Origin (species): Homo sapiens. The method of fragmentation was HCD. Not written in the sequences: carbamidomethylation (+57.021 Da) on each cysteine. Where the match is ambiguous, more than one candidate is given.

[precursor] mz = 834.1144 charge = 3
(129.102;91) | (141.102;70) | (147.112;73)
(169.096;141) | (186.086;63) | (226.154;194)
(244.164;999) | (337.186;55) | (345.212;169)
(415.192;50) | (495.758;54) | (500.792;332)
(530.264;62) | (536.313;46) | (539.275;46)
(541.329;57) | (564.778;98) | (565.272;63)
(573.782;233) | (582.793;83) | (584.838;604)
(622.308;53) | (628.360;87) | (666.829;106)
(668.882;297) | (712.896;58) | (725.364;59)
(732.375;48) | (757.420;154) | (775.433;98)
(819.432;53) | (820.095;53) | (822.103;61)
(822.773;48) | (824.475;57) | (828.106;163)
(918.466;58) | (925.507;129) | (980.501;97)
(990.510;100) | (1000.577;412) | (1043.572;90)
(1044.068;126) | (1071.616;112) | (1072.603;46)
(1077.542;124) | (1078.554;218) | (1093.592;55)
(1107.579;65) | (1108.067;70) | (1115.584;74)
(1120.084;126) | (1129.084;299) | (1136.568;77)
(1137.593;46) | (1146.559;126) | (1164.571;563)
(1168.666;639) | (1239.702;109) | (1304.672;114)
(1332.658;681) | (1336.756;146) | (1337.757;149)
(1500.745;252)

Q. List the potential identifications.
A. ANTQPRGPPASSPAPAPKFSPVTPK
Confidence in the match: confident
Not ruled out: -

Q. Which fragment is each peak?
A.
mz,ion
147.11,y1+ +K
244.16,y2+ +P
345.21,y3+ +T
541.33,y5+ +PV
628.36,y6+ +S
775.43,y7+ +F
1000.58,y9+ +PK
500.79,y9++
1071.62,y10+ +A
536.31,y10++
1168.67,y11+ +P
584.84,y11++
1239.70,y12+ +A
1336.76,y13+ +P
668.88,y13++
1043.57,y21++
186.09,b2+ +AN
415.19,b4+ +TQ
725.36,b7+ +PRG
990.51,b10+ +PPA
495.76,b10++
1077.54,b11+ +S
539.28,b11++
1164.57,b12+ +S
582.79,b12++
1332.66,b14+ +PA
666.83,b14++
1500.75,b16+ +PA
980.50,b20++
1078.55,b22++ +PV
1129.08,b23++ +T
129.10,y1-H2O+
226.15,y2-H2O+
757.42,y7-H2O+
530.26,b11-H2O++
1146.56,b12-H2O+
573.78,b12-H2O++
622.31,b13-H2O++
1120.08,b23-H2O++
1136.57,a12+
1304.67,a14+
828.11,prec-H2O+++
141.10,internal-PA-CO
169.10,internal-PA
337.19,internal-PAPA
1044.07,y21++ isotope
1337.76,y13+ isotope

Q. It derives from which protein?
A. Zyxin (ZYX, Q15942), residues 248 to 272.

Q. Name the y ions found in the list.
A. y1, y2, y3, y5, y6, y7, y9, y10, y11, y12, y13 and y21.

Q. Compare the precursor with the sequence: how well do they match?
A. Theoretical m/z 834.1151; mass error -0.8 ppm.

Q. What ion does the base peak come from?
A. m/z 244.164 corresponds to y2+, i.e. the last 2 residues (PK), charge 1+.